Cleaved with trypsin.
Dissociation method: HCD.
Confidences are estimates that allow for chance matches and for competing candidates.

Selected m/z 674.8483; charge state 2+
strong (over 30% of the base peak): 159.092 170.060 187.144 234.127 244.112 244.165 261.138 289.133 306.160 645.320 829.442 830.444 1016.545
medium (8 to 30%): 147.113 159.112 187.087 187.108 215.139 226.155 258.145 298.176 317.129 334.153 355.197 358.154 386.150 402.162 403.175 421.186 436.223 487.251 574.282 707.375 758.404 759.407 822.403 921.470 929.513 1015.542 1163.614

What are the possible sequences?
WFSVALASNEPK
Certainty: 99%

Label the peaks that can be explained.
147.11 y1, 159.09 imm(W), 159.11 internal SV-CO, 187.11 internal SV, 226.16 y2-H2O, 244.17 y2, 258.15 internal SVA, 306.16 a2, 334.15 b2, 355.20 y3-H2O, 402.16 internal ASNE, 403.18 b3-H2O, 421.19 b3, 487.25 y4, 574.28 y5, 645.32 y6, 758.40 y7, 829.44 y8, 1015.54 y10
Further peaks fit a co-eluting peptide: TLTIVDTGIGMTK, 2+, precursor 675.37. Ions: 215.14 b2, 436.22 y4, 707.38 y7, 822.40 y8, 921.47 y9